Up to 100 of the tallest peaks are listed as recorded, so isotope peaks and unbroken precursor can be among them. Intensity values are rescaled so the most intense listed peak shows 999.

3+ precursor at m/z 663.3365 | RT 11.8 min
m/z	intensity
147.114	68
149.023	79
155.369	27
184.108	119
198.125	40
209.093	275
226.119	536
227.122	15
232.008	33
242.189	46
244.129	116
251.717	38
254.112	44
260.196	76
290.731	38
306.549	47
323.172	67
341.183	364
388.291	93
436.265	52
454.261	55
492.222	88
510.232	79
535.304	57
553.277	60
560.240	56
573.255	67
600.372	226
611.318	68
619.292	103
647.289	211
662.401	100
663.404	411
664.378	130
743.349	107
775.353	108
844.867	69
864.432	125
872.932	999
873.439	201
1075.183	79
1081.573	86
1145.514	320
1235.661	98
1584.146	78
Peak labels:
147.114: y1
260.196: y2
388.291: y3
600.372: y5
1235.661: y10
872.932: y15++
244.129: b2
341.183: b3
743.349: b13++
242.189: y2-H2O
1081.573: y9-NH3
864.432: y15-NH3++
226.119: b2-H2O
323.172: b3-H2O
510.232: internal-PSSTH
647.289: internal-PSSTHH
227.122: b2-H2O 13C
873.439: y15++ 13C
Sequence: DKPSSTHHQQNQPDKLK
Probability correct: 0.99
Other candidates: n/a
Modified residues: none
Elemental formula: C83H134N28O29
Monoisotopic mass: 1986.9872 Da
Precursor error: +0.3 ppm
Backbone bonds with an ion: 8 of 16
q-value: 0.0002

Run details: Species sampled: Schistosoma mansoni. Sample conditions: material: male posterior third (back end); time: adult, 45 days after mouse infection; sex: male. Enzymatic digestion was performed using trypsin.